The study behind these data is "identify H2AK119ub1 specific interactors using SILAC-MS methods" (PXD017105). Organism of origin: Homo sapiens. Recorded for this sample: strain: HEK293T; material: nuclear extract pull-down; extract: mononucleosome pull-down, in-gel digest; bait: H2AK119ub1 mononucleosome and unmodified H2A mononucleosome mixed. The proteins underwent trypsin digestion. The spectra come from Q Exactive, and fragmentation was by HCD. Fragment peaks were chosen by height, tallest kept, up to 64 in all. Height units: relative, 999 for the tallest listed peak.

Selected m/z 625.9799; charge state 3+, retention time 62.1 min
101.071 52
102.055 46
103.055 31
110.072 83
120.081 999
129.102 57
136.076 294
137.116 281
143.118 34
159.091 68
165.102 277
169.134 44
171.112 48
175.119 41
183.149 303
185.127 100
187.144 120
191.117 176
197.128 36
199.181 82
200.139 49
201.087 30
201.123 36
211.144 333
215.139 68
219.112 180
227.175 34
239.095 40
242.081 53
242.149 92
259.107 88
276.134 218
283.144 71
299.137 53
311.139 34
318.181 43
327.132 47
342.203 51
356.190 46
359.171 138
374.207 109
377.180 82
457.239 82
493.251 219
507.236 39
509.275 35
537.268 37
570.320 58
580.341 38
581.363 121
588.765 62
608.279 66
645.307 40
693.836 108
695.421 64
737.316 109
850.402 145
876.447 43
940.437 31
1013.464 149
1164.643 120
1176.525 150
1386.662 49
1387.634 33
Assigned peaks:
y1	185.13
y2	242.15
y3	356.19
y4	493.25
y5	608.28
y6	737.32
y7	850.40
y8	1013.46
y8 2+	507.24
y9	1176.53
y9 2+	588.77
y10 2+	645.31
y11	1386.66
y11 2+	693.84
b2	276.13
b3	377.18
b2-NH3	259.11
b3-H2O	359.17
int(IP-CO)	183.15
int(TI-CO)	187.14
int(TI-H2O)	197.13
int(IP)	211.14
int(TI)	215.14
int(YY-CO)	299.14
int(YY)	327.13
int(PLY)	374.21
int(PLYY)	537.27
imm. Q	101.07
imm. E	102.06
imm. H	110.07
imm. F	120.08
imm. Y	136.08
Likeliest peptide: FQTIPLYYIEDHNGR[Label:13C(6)15N(4)] - very strong, 99%
Formula: C80[13C]6H124N18[15N]4O25; Calculated monoisotopic mass: 1874.9191 Da; Precursor mass error: -0.6 ppm; Intensity explained: 65%; Protein match: Ribosome biogenesis protein BMS1 homolog (BMS1, Q14692); Position in protein: 951-965; Taxon: Homo sapiens; Precursor neutral mass: 1874.918 Da